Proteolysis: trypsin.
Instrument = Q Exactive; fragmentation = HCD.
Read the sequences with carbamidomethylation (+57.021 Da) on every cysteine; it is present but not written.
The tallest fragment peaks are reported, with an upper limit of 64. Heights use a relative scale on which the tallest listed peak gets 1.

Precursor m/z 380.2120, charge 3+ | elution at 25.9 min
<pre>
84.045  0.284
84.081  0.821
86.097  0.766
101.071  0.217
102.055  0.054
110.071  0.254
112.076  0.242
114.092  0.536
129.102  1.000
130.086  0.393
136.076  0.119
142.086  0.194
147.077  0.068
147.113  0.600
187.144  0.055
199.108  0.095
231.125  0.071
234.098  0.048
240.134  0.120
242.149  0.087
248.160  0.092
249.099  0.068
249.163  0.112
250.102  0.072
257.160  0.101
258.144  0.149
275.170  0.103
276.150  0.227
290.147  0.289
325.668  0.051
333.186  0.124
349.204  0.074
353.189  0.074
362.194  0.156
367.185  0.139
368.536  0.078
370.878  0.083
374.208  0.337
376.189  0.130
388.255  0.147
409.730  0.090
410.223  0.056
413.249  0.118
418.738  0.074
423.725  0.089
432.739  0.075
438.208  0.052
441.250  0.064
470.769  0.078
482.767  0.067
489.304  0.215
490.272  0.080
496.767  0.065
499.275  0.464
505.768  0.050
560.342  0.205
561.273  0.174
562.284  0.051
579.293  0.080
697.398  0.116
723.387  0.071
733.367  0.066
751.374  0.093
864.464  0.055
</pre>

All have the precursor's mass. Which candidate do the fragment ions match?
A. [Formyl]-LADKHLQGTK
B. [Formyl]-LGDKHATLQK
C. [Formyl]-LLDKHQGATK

Pick B, [Formyl]-LGDKHATLQK.

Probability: 85%
Ions assigned: 84.045 = imm(Q-NH3) | 84.081 = imm(K-NH3) | 86.097 = imm(L/I) | 101.071 = imm(Q) | 110.071 = imm(H) | 114.092 = a1 | 129.102 = y1-H2O | 130.086 = y1-NH3 | 142.086 = b1 | 147.113 = y1 | 199.108 = b2 | 242.149 = int(LQ) | 257.160 = y2-H2O | 258.144 = y2-NH3 | 275.170 = y2 | 290.147 = b5 2+ | 325.668 = b6 2+ | 333.186 = y9 3+ | 349.204 = y6 2+ | 367.185 = b7-H2O 2+ | 374.208 = prec-H2O 3+ | 376.189 = b7 2+ | 388.255 = y3 | 413.249 = y7 2+ | 423.725 = b8-H2O 2+ | 432.739 = b8 2+ | 438.208 = int(GDKH) | 470.769 = y8 2+ | 489.304 = y4 | 490.272 = y9-H2O 2+ | 496.767 = b9 2+ | 499.275 = y9 2+ | 560.342 = y5 | 561.273 = b5-H2O | 579.293 = b5 | 697.398 = y6 | 733.367 = b7-H2O | 751.374 = b7 | 864.464 = b8